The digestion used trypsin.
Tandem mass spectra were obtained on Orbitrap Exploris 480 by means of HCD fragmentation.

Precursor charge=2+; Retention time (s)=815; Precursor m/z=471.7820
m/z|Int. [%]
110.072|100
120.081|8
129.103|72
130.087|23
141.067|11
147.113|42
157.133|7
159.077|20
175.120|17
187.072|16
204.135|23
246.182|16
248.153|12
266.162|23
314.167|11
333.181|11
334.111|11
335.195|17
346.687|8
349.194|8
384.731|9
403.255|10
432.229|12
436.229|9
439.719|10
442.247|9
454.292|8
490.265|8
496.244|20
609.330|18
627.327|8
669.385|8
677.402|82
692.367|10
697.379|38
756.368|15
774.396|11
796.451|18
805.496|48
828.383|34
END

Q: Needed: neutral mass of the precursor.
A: Using (m/z − 1.00728) × 2, the mass is 941.549 Da.

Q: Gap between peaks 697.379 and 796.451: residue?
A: Subtraction gives 99.072, which matches the residue mass of valine (V) (99.068).

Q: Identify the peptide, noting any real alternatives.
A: HKGGFGLVK [almost certain]

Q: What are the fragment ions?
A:
* 110.072 = immonium H
* 120.081 = immonium F
* 129.103 = y1-H2O
* 130.087 = y1-NH3
* 147.113 = y1
* 246.182 = y2
* 248.153 = b2-H2O
* 266.162 = b2
* 349.194 = b7++
* 403.255 = y8++
* 669.385 = a7
* 677.402 = y7
* 697.379 = b7
* 796.451 = b8
* 805.496 = y8

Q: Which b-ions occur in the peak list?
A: b2, b7 and b8.

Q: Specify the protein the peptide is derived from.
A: Glucosyl-3-phosphoglycerate synthase (SAMN02745219_02226, A0A1M6I773, Desulfofundulus thermosubterraneus), residues 121 to 129.

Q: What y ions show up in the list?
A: y1, y2, y7 and y8.

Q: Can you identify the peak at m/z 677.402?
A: m/z 677.402 is y7: the last 7 residues (GGFGLVK), charge 1+.